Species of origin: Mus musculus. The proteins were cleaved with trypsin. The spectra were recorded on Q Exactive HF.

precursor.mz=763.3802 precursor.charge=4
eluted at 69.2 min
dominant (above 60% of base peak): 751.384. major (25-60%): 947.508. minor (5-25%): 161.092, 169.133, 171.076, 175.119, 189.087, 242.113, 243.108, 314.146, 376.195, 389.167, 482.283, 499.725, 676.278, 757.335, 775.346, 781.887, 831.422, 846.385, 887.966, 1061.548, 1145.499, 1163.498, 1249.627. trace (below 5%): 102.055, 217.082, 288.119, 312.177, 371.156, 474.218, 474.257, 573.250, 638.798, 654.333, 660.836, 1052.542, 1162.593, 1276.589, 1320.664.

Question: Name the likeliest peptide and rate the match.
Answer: TSAETADVATSELLVNQASTNPVPGDGLHR
Estimated confidence: 99%

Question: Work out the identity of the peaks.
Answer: 175.119 y1, 312.177 y2, 482.283 y4, 654.333 y6, 751.384 y7, 376.195 y7 2+, 947.508 y9, 474.257 y9 2+, 1061.548 y10, 1162.593 y11, 1249.627 y12, 1320.664 y13, 660.836 y13 2+, 781.887 y15 2+, 831.422 y16 2+, 887.966 y17 2+, 1052.542 y20 2+, 189.087 b2, 389.167 b4, 676.278 b7, 775.346 b8, 846.385 b9, 1163.498 b12, 1276.589 b13, 171.076 b2-H2O, 242.113 b3-H2O, 371.156 b4-H2O, 757.335 b8-H2O, 1145.499 b12-H2O, 161.092 a2, 217.082 int. SE, 243.108 int. NQ, 288.119 int. SAE, 314.146 int. NQA, 102.055 E immonium